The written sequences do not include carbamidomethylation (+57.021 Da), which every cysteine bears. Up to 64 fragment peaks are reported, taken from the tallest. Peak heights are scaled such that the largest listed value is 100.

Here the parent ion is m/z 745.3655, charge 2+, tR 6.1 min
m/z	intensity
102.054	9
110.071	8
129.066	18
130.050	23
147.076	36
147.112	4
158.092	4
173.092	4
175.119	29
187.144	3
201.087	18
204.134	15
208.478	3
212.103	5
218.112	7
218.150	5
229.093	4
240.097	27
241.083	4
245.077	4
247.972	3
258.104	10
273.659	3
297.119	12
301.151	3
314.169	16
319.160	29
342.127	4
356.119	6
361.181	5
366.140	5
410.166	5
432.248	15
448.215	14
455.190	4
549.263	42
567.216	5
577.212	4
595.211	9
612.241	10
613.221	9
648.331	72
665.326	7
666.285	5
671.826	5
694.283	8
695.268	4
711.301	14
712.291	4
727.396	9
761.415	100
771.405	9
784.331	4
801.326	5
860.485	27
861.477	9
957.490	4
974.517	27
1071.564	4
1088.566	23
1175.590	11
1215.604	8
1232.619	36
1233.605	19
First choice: EQGSNNVIVTSADR (99%)
Modifications: none
Calculated mass: 1488.7168 Da
Error: -0.3 ppm
Explained intensity: 59%
Cleavages seen: 11 of 13
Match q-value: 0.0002
Assigned peaks: y7 761.415; y6 648.331; y5 549.263; y12 1232.619; y1 175.119; b2-H2O 240.097; y9 974.517; y8 860.485; y10 1088.566; b7-H2O 711.301; y4 448.215; b3-H2O 297.119; y11 1175.590; b2 258.104; b6-H2O 612.241; a1 102.054; b6-NH3 613.221; y12-NH3 1215.604; y3 361.181; y13-H2O++ 671.826; b2-NH3 241.083; y9-NH3 957.490; internal NN 229.093; b7-NH3 712.291; y1-NH3 158.092

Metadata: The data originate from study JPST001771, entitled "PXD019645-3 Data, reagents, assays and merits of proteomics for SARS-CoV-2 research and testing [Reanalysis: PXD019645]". Sample details: material: cells. Digested with trypsin. Data were collected on Orbitrap Fusion Lumos.